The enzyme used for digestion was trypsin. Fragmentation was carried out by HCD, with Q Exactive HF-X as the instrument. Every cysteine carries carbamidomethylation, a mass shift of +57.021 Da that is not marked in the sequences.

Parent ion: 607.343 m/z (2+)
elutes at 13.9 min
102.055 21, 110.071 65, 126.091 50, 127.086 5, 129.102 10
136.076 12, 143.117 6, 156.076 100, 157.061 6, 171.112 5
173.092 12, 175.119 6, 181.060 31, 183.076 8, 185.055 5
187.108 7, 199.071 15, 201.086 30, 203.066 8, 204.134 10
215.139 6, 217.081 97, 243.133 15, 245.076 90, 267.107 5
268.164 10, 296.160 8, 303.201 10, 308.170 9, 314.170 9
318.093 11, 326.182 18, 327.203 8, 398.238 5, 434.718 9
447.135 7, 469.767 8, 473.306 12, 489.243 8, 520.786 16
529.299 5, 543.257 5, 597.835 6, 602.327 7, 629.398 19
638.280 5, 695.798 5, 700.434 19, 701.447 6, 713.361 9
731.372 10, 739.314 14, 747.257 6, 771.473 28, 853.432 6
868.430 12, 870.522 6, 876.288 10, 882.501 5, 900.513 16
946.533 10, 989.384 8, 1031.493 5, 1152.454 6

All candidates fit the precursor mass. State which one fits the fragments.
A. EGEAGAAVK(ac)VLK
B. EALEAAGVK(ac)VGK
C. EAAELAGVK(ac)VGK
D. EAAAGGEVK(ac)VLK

B
Ion matches (b and y): 0 for A, 9 for B, 6 for C and 1 for D.

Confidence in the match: secure
Assigned peaks: 102.06 [a1], 126.09 [imm(K(ac)-NH3)], 129.10 [y1-H2O], 143.12 [imm(K(ac))], 173.09 [a2], 183.08 [b2-H2O], 187.11 [y2-NH3], 201.09 [b2], 204.13 [y2], 296.16 [b3-H2O], 303.20 [y3], 314.17 [b3], 327.20 [internal-GVK(ac)], 398.24 [internal-AGVK(ac)], 473.31 [y4], 629.40 [y6], 700.43 [y7], 771.47 [y8], 882.50 [y9-H2O], 900.51 [y9]